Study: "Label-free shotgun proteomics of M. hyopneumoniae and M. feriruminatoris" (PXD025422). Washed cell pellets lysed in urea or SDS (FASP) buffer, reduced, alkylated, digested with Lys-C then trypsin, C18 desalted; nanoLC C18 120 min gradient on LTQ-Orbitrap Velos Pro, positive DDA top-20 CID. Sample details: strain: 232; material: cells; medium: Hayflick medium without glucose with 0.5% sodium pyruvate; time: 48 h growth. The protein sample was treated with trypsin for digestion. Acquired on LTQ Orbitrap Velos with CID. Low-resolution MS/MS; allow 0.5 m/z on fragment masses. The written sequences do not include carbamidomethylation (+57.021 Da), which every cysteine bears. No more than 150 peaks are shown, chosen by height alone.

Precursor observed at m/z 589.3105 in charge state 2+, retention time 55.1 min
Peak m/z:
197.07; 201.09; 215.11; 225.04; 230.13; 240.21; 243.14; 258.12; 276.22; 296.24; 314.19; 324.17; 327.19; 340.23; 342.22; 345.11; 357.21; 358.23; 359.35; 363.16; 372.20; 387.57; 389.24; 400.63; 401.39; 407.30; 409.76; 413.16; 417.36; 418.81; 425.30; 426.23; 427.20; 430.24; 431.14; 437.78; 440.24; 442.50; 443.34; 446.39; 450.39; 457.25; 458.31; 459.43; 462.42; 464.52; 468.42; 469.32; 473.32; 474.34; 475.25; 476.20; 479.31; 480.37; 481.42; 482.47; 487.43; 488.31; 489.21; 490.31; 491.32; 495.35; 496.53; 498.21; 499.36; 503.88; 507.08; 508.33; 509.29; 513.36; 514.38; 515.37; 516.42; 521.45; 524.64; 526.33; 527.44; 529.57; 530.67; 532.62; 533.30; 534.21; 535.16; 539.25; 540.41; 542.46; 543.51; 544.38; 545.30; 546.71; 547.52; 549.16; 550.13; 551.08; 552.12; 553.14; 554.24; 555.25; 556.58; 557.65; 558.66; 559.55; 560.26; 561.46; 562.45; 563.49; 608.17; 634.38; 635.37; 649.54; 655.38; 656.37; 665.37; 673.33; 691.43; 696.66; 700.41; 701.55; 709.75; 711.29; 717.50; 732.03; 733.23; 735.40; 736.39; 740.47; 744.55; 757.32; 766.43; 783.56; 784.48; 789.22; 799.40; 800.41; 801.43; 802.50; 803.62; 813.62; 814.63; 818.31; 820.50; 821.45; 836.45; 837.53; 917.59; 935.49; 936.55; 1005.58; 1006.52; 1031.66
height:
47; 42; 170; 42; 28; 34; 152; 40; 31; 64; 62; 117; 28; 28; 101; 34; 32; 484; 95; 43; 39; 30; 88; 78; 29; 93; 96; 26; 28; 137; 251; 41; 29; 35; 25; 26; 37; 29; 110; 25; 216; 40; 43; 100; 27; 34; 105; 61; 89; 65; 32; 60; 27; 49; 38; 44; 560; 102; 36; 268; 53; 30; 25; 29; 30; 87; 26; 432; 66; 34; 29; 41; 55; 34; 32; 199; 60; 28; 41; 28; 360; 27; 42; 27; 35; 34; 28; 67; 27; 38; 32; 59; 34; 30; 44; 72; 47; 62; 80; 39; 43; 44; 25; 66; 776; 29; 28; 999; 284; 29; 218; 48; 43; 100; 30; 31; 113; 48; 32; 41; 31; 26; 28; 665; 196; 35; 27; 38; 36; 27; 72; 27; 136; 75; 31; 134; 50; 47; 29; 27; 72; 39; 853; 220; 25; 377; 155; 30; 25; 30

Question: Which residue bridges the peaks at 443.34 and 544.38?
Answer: Spacing 101.04 -> threonine (T), residue mass 101.05.

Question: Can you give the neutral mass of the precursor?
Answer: That works out to 1176.606 Da: (m/z − 1.00728) × 2.

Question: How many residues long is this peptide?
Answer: It has 11 residues.

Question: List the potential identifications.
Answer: EIVTTFEPGGK
Estimated confidence: almost certain

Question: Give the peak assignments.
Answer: 215.11: a2 | 243.14: b2 | 314.19: a3 | 324.17: b3-H2O | 340.23: y4-H2O | 342.22: b3 | 358.23: y4 | 359.35: y4 13C | 409.76: y8-H2O 2+ | 418.81: y8 2+ | 425.30: b4-H2O | 426.23: b4-H2O 13C | 443.34: b4 | 468.42: y9 2+ | 487.43: y5 | 488.31: y5 13C | 526.33: b5-H2O | 527.44: b5-H2O 13C | 544.38: b5 | 545.30: b5 13C | 634.38: y6 | 635.37: y6 13C | 673.33: b6-H2O | 691.43: b6 | 735.40: y7 | 736.39: y7 13C | 802.50: b7-H2O | 803.62: b7-H2O 13C | 820.50: b7 | 821.45: b7 13C | 836.45: y8 | 837.53: y8 13C | 935.49: y9 | 936.55: y9 13C